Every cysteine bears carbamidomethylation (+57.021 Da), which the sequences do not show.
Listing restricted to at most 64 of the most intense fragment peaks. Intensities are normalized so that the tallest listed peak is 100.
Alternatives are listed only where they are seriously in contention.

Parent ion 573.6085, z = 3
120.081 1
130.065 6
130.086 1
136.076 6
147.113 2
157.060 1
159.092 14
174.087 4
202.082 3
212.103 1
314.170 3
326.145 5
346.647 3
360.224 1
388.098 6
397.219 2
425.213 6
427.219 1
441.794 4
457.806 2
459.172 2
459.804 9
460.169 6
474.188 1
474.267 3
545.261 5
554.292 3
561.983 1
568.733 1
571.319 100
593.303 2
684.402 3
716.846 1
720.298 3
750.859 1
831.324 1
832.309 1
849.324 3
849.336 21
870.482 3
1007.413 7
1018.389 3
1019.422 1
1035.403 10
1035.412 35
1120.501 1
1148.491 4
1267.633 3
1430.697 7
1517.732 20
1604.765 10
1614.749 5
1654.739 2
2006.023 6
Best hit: NSSYFVEWIPNNVK, carrying a sodium ion in place of a proton (+21.982 Da) at an undetermined site [90%]
Observed mass: 1717.804 Da
Interpreted peaks: 147.113 y1; 360.224 y3; 474.267 y4; 571.319 y5; 684.402 y6; 870.482 y7; 1267.633 y10; 1430.697 y11; 1517.732 y12; 1604.765 y13; 202.082 b2; 849.336 b7; 1035.412 b8; 1148.491 b9; 130.086 y1-NH3; 554.292 y5-NH3; 750.859 y12-NH3++; 831.324 b7-H2O; 832.309 b7-NH3; 1018.389 b8-NH3; 174.087 a2; 1007.413 a8; 1120.501 a9; 212.103 internal-PN; 326.145 internal-PNN; 397.219 internal-WIP; 425.213 internal-PNNV; 120.081 F immonium; 136.076 Y immonium; 159.092 W immonium

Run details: This sample is of Homo sapiens origin. Experimental condition: strain: Jurkat T cells with Raji B cells; material: cell lysate; extract: Strep-Tactin affinity purification of PD-1 complexes. The protease here was trypsin. Data were collected on Orbitrap Fusion Lumos. Note that fragments of known charge are reported as if singly charged.